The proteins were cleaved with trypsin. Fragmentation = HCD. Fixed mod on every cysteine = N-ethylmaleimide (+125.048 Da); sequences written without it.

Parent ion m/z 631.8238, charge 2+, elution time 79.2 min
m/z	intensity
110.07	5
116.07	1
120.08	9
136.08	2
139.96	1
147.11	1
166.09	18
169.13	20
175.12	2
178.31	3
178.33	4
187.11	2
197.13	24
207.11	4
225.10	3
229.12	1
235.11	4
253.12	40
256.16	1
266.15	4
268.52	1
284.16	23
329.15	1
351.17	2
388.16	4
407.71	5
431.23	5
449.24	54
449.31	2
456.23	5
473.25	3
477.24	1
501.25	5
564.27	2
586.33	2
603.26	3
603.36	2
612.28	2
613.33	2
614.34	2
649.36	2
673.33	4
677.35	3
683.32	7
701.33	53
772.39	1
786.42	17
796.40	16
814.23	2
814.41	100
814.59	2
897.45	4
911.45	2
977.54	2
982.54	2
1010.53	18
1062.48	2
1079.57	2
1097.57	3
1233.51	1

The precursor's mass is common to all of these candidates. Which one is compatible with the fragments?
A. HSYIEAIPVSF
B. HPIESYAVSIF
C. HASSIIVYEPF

HSYIEAIPVSF, candidate A. How many b and y ions does each candidate match? 14 for A, 5 for B and 2 for C.

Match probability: 0.99
Peak annotations:
814.41	b7+
449.24	y4+
701.33	b6+
253.12	y2+
197.13	internal PV
284.16	internal PVS
169.13	internal PV-CO
166.09	y1+
1010.53	b9+
786.42	a7+
796.40	b7-H2O+
120.08	Imm-F
683.32	b6-H2O+
110.07	Imm-H
501.25	b4+
431.23	y4-H2O+
407.71	b7++
456.23	b8++
266.15	internal PVS-H2O
388.16	b3+
673.33	a6+
235.11	y2-H2O+
473.25	a4+
225.10	b2+
1097.57	b10+
351.17	b6++
136.08	Imm-Y
612.28	b5-H2O+
911.45	b8+
187.11	internal VS
982.54	a9+
477.24	internal YIEA